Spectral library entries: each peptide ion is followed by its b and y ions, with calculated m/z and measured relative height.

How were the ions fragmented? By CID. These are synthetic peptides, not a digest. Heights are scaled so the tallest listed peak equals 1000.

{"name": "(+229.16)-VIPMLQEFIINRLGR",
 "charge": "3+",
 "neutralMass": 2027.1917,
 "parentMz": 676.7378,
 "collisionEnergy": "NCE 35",
 "mass": [232.140,251.166,329.239,345.224,364.730,421.272,442.323,494.806,501.326,539.375,559.327,615.369,623.357,670.416,679.899,728.453,745.419,783.500,793.945,841.537,842.495,850.487,899.037,911.559,927.547,988.605,1040.601,1117.648,1187.670,1300.754,1413.838,1527.881],
 "rel_int": [30,30,330,90,20,40,620,550,40,80,60,90,80,200,10,70,30,380,1000,120,290,640,70,120,440,50,220,20,60,20,40,10],
 "annotation": ["y2","y4²⁺","b1","y3","y6²⁺","y7²⁺","b2","y8²⁺","y4","b3","y9²⁺","y5","y10²⁺","b4","y11²⁺","y6","y12²⁺","b5","y13²⁺","y7","b12²⁺","y14²⁺","b13²⁺","b6","b14²⁺","y8","b7","y9","b8","b9","b10","b11"]}

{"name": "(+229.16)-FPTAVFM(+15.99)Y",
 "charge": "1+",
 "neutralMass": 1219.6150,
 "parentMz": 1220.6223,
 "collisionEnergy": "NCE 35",
 "mass": [377.239,474.291,476.185,575.339,646.376,745.445,747.338,844.391,892.513,1039.548],
 "rel_int": [130,10,50,150,440,1000,10,610,760,720],
 "annotation": ["b1","b2","y3","b3","b4","b5","y6","y7","b6","b7"]}

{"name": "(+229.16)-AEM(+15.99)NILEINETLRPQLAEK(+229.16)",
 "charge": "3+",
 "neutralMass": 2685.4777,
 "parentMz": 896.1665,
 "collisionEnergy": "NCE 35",
 "mass": [642.896,820.980,914.551,942.044,1129.125,1156.112],
 "rel_int": [667,1000,667,333,333,333],
 "annotation": ["y9²⁺","y12²⁺","y6","y14²⁺","y17²⁺","b18²⁺"]}